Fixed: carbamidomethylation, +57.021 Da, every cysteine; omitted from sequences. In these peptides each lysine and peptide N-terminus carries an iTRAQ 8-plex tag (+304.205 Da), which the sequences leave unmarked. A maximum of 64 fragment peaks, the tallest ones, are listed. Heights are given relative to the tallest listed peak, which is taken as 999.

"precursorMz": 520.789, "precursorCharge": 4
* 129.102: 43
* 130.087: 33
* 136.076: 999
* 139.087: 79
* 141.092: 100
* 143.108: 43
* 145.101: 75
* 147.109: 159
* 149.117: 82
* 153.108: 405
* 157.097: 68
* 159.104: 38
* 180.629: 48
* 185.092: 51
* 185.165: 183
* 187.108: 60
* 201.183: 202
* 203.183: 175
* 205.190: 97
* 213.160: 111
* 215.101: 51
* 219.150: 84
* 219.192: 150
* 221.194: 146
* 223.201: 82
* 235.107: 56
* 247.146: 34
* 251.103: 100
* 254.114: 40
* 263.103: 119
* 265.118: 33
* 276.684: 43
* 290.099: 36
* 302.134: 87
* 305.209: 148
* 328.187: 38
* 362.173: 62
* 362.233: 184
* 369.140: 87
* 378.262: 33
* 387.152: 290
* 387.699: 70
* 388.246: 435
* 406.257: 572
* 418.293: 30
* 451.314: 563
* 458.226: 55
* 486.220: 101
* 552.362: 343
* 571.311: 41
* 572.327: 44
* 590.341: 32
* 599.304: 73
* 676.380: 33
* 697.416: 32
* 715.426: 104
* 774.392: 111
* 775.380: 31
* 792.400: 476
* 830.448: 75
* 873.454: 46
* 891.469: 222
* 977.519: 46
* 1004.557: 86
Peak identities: 451.314 = y1, 552.362 = y2, 276.684 = y2^2, 715.426 = y3, 830.448 = y4, 977.519 = y5, 406.257 = b1, 590.341 = b3, 792.400 = b5, 891.469 = b6, 1004.557 = b7, 697.416 = y3-18, 572.327 = b3-18, 774.392 = b5-18, 873.454 = b6-18, 378.262 = a1, 157.097 = internal PS-28, 185.092 = internal PS, 185.165 = internal VL-28, 187.108 = internal DV-28, 213.160 = internal VL, 215.101 = internal DV, 235.107 = internal FD-28, 263.103 = internal FD, 265.118 = internal YT, 290.099 = internal SSD, 302.134 = internal SDV, 328.187 = internal DVL, 387.152 = internal PSSD, 486.220 = internal PSSDV, 136.076 = Imm-Y, 305.209 = whole tag
Proposed peptide: TPSSDVLVFDYTK
Reliability: 0.99
Other contenders: none
Mods: only the fixed ones; Molecular formula: C81[13C]14H150N20[15N]2O29; Share of listed intensity explained: 61%; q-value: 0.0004; Measured neutral mass: 2079.127 Da

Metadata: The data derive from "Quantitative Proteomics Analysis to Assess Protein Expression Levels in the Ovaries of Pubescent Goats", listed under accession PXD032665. The origin of the sample is Capra hircus. Sample conditions: strain: Anhui white goat; material: ovary; itraq mix: prepubertal and pubertal ovaries. Proteolysis was carried out with trypsin. Run on Q Exactive HF.